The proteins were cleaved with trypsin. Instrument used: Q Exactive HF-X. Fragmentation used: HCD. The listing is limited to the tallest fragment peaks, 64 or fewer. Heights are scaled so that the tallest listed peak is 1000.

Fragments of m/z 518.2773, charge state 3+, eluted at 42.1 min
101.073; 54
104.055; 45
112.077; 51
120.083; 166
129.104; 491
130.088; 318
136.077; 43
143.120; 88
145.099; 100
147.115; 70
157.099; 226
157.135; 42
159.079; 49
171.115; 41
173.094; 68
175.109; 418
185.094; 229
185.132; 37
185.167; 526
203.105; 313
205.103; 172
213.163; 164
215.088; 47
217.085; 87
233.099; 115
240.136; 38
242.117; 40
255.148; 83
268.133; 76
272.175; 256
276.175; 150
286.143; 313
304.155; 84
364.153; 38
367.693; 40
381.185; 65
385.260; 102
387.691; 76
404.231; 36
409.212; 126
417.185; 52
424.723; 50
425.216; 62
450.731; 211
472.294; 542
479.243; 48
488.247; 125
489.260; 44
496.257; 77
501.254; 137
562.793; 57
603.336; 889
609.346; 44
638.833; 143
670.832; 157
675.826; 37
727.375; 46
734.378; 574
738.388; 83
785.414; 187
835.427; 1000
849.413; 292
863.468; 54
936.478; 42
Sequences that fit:
- VLTDFKPEEISM[Oxidation]K, confident
Formula: C69H113N15O23S
Calculated mass: 1551.7854 Da
Explained intensity: 27%
Backbone bonds with an ion: 7 of 12
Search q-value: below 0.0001
Precursor neutral mass: 1551.810 Da
Peaks accounted for: M immonium at 104.06, F immonium at 120.08, y1-H2O+ at 129.10, y1-NH3+ at 130.09, y1+ at 147.12, a2+ at 185.17, b2+ at 213.16, y3+ at 381.19, y8++ at 489.26, y9++ at 562.79, y11-CH4SO++ at 638.83, y11++ at 670.83, y12++ at 727.38, y7-CH4SO+ at 785.41, y7+ at 849.41
Probably co-isolated: TTTMMSIPR, charge 2, m/z 519.26; its peaks: b2+ at 203.11, y2+ at 272.18, b3+ at 304.16, y3+ at 385.26, y4+ at 472.29, y5+ at 603.34, y6+ at 734.38, y7+ at 835.43, y8+ at 936.48